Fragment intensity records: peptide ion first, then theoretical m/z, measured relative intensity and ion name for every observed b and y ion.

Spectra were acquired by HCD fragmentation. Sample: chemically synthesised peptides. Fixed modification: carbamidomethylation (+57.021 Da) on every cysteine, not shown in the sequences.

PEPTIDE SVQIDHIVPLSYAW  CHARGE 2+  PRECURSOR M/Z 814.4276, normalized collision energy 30
187.108 (I=3) (b2)
205.097 (I=54) (y1)
276.134 (I=48) (y2)
315.166 (I=5) (b3)
397.214 (I=1) (b7 2+)
428.250 (I=1) (b4)
439.198 (I=4) (y3)
446.748 (I=3) (b8 2+)
495.274 (I=9) (b9 2+)
526.230 (I=2) (y4)
543.277 (I=2) (b5)
551.816 (I=3) (b10 2+)
595.332 (I=7) (b11 2+)
676.864 (I=2) (b12 2+)
680.336 (I=21) (b6)
712.383 (I=1) (b13 2+)
736.366 (I=22) (y6)
793.420 (I=41) (b7)
835.435 (I=1) (y7)
892.489 (I=100) (b8)
989.541 (I=2) (b9)
1102.625 (I=10) (b10)
1189.658 (I=14) (b11)
1313.689 (I=1) (y11)
1352.721 (I=6) (b12)
1423.758 (I=9) (b13)
1441.747 (I=1) (y12)

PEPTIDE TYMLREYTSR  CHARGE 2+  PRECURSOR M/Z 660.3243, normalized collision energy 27
175.119 (I=100) (y1)
262.151 (I=9) (y2)
265.118 (I=83) (b2)
363.199 (I=8) (y3)
396.159 (I=38) (b3)
526.262 (I=66) (y4)
528.269 (I=11) (y8 2+)
609.800 (I=9) (y9 2+)
655.305 (I=69) (y5)
665.344 (I=31) (b5)
794.387 (I=97) (b6)
957.450 (I=16) (b7)
1058.498 (I=34) (b8)
1145.530 (I=70) (b9)

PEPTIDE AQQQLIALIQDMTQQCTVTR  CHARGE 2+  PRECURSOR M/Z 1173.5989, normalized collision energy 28
175.119 (I=13) (y1)
200.103 (I=8) (b2)
276.167 (I=28) (y2)
328.162 (I=14) (b3)
375.235 (I=12) (y3)
456.220 (I=25) (b4)
476.283 (I=14) (y4)
569.304 (I=68) (b5)
636.313 (I=25) (y5)
682.388 (I=52) (b6)
753.425 (I=61) (b7)
764.372 (I=31) (y6)
866.509 (I=74) (b8)
892.431 (I=24) (y7)
979.594 (I=38) (b9)
993.478 (I=30) (y8)
1010.022 (I=3) (y17 2+)
1074.051 (I=8) (y18 2+)
1107.652 (I=5) (b10)
1124.519 (I=26) (y9)
1222.679 (I=4) (b11)
1239.546 (I=48) (y10)
1353.719 (I=4) (b12)
1367.604 (I=100) (y11)
1454.767 (I=1) (b13)
1480.688 (I=67) (y12)
1593.772 (I=37) (y13)
1664.809 (I=50) (y14)
1777.894 (I=15) (y15)
1890.978 (I=2) (y16)

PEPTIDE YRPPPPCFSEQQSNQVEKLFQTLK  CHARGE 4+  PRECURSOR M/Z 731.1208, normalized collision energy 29
147.113 (I=26) (y1)
257.642 (I=58) (b4 2+)
260.197 (I=13) (y2)
306.169 (I=81) (b5 2+)
320.172 (I=77) (b2)
354.695 (I=27) (b6 2+)
361.245 (I=18) (y3)
417.224 (I=44) (b3)
434.710 (I=39) (b7 2+)
489.303 (I=13) (y4)
508.245 (I=20) (b8 2+)
514.277 (I=16) (b4)
551.761 (I=34) (b9 2+)
616.282 (I=16) (b10 2+)
636.372 (I=11) (y5)
680.311 (I=13) (b11 2+)
717.901 (I=54) (y12 2+)
781.930 (I=37) (y13 2+)
803.402 (I=16) (y20 3+)
845.960 (I=58) (y14 2+)
868.104 (I=12) (y22 3+)
868.413 (I=82) (b7)
877.551 (I=8) (y7)
910.481 (I=56) (y15 2+)
953.997 (I=100) (y16 2+)
1006.593 (I=21) (y8)
1015.482 (I=22) (b8)
1027.531 (I=62) (y17 2+)
1102.514 (I=11) (b9)
1105.662 (I=11) (y9)
1107.547 (I=12) (y18 2+)
1156.073 (I=28) (y19 2+)
1347.763 (I=9) (y11)

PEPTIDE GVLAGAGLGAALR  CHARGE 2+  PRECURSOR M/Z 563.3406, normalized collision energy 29
157.097 (I=17) (b2)
175.119 (I=5) (y1)
270.181 (I=73) (b3)
288.203 (I=3) (y2)
300.695 (I=1) (y6 2+)
329.206 (I=1) (y7 2+)
341.218 (I=19) (b4)
359.240 (I=6) (y3)
364.724 (I=1) (y8 2+)
393.235 (I=3) (y9 2+)
398.240 (I=7) (b5)
428.754 (I=7) (y10 2+)
430.277 (I=8) (y4)
469.277 (I=9) (b6)
485.296 (I=21) (y11 2+)
487.299 (I=48) (y5)
526.298 (I=5) (b7)
534.830 (I=1) (y12 2+)
600.383 (I=13) (y6)
639.382 (I=3) (b8)
657.404 (I=57) (y7)
696.404 (I=1) (b9)
728.441 (I=21) (y8)
767.441 (I=1) (b10)
785.463 (I=100) (y9)
838.478 (I=1) (b11)
856.500 (I=57) (y10)
969.584 (I=10) (y11)

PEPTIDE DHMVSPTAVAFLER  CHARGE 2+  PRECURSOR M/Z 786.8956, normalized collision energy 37
175.119 (I=15) (y1)
253.093 (I=100) (b2)
304.162 (I=1) (y2)
384.134 (I=59) (b3)
417.246 (I=2) (y3)
483.202 (I=6) (b4)
564.314 (I=2) (y4)
570.234 (I=2) (b5)
635.351 (I=3) (y5)
734.420 (I=2) (y6)
805.457 (I=2) (y7)
906.504 (I=2) (y8)
1003.557 (I=30) (y9)
1090.589 (I=33) (y10)
1189.658 (I=21) (y11)
1320.698 (I=16) (y12)

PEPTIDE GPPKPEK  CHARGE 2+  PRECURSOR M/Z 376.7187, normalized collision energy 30
147.113 (I=19) (y1)
155.081 (I=33) (b2)
348.208 (I=19) (y6 2+)
373.208 (I=100) (y3)
598.356 (I=72) (y5)

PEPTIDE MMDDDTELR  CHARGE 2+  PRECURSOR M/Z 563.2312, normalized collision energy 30
175.119 (I=11) (y1)
263.088 (I=9) (b2)
288.203 (I=12) (y2)
378.115 (I=3) (b3)
417.246 (I=3) (y3)
518.293 (I=16) (y4)
633.320 (I=15) (y5)
748.347 (I=26) (y6)
863.374 (I=100) (y7)
994.415 (I=45) (y8)

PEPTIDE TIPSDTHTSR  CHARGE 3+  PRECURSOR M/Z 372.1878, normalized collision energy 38
175.119 (I=100) (y1)
250.632 (I=28) (y4 2+)
363.199 (I=61) (y3)
402.186 (I=33) (y7 2+)
500.258 (I=52) (y4)
601.305 (I=59) (y5)
716.332 (I=29) (y6)
803.364 (I=79) (y7)

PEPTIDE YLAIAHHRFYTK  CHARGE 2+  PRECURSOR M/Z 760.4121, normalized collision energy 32
147.113 (I=9) (y1)
248.160 (I=17) (y2)
277.155 (I=92) (b2)
348.192 (I=100) (b3)
411.224 (I=10) (y3)
426.230 (I=3) (y6 2+)
461.276 (I=9) (b4)
481.770 (I=4) (b8 2+)
494.759 (I=18) (y7 2+)
530.278 (I=25) (y8 2+)
532.313 (I=4) (b5)
555.304 (I=13) (b9 2+)
558.292 (I=18) (y4)
586.820 (I=26) (y9 2+)
622.338 (I=47) (y10 2+)
636.835 (I=14) (b10 2+)
669.372 (I=14) (b6)
678.880 (I=25) (y11 2+)
687.359 (I=12) (b11 2+)
714.393 (I=24) (y5)
806.431 (I=9) (b7)
851.452 (I=57) (y6)
962.532 (I=6) (b8)
988.511 (I=59) (y7)
1059.548 (I=75) (y8)
1109.600 (I=3) (b9)
1172.632 (I=16) (y9)
1243.669 (I=39) (y10)
1272.664 (I=5) (b10)

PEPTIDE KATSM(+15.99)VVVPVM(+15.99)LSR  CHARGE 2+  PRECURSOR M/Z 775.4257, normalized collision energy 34
175.119 (I=22) (y1)
200.139 (I=26) (b2)
262.151 (I=9) (y2)
301.187 (I=23) (b3)
375.235 (I=8) (y3)
388.219 (I=9) (b4)
535.254 (I=10) (b5)
634.323 (I=19) (b6)
688.370 (I=3) (b13 2+)
718.392 (I=100) (y6)
733.391 (I=23) (b7)
817.460 (I=55) (y7)
832.460 (I=27) (b8)
916.528 (I=62) (y8)
1015.597 (I=32) (y9)
1028.581 (I=3) (b10)
1162.632 (I=7) (y10)
1249.664 (I=7) (y11)
1350.712 (I=7) (y12)
1421.749 (I=3) (y13)

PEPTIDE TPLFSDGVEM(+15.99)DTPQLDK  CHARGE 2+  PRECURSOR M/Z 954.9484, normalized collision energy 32
147.113 (I=17) (y1)
199.108 (I=44) (b2)
262.140 (I=23) (y2)
312.192 (I=73) (b3)
375.224 (I=23) (y3)
459.260 (I=24) (b4)
503.282 (I=5) (y4)
546.292 (I=8) (b5)
600.335 (I=100) (y5)
661.319 (I=11) (b6)
701.383 (I=32) (y6)
718.341 (I=5) (b7)
725.822 (I=1) (y13 2+)
816.410 (I=9) (y7)
817.409 (I=12) (b8)
904.425 (I=4) (y16 2+)
946.452 (I=8) (b9)
963.445 (I=8) (y8)
1092.488 (I=16) (y9)
1093.487 (I=9) (b10)
1208.514 (I=5) (b11)
1248.578 (I=13) (y11)
1309.562 (I=3) (b12)
1363.605 (I=7) (y12)
1450.637 (I=16) (y13)
1534.673 (I=8) (b14)
1597.705 (I=8) (y14)
1647.757 (I=2) (b15)
1710.789 (I=2) (y15)

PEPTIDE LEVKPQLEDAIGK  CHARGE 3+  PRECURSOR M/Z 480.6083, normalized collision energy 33
147.113 (I=30) (y1)
159.113 (I=4) (y3 2+)
204.134 (I=48) (y2)
243.134 (I=49) (b2)
317.218 (I=11) (y3)
342.202 (I=3) (b3)
373.208 (I=2) (y7 2+)
388.255 (I=20) (y4)
437.237 (I=2) (y8 2+)
485.764 (I=100) (y9 2+)
503.282 (I=17) (y5)
526.785 (I=2) (b9 2+)
549.811 (I=48) (y10 2+)
599.346 (I=35) (y11 2+)
632.325 (I=19) (y6)
663.867 (I=39) (y12 2+)
695.409 (I=7) (b6)
745.409 (I=18) (y7)
873.468 (I=5) (y8)
970.520 (I=91) (y9)
1098.615 (I=2) (y10)
1123.599 (I=3) (b10)

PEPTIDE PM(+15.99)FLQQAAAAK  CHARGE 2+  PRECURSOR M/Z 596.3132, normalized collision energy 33
147.113 (I=60) (y1)
216.134 (I=4) (y5 2+)
218.150 (I=38) (y2)
245.095 (I=100) (b2)
289.187 (I=23) (y3)
344.193 (I=6) (y7 2+)
360.224 (I=20) (y4)
392.164 (I=36) (b3)
431.261 (I=16) (y5)
505.248 (I=16) (b4)
547.787 (I=6) (y10 2+)
559.320 (I=20) (y6)
633.307 (I=16) (b5)
687.378 (I=37) (y7)
761.365 (I=8) (b6)
800.462 (I=30) (y8)
832.402 (I=9) (b7)
947.531 (I=65) (y9)
974.476 (I=7) (b9)
1094.566 (I=10) (y10)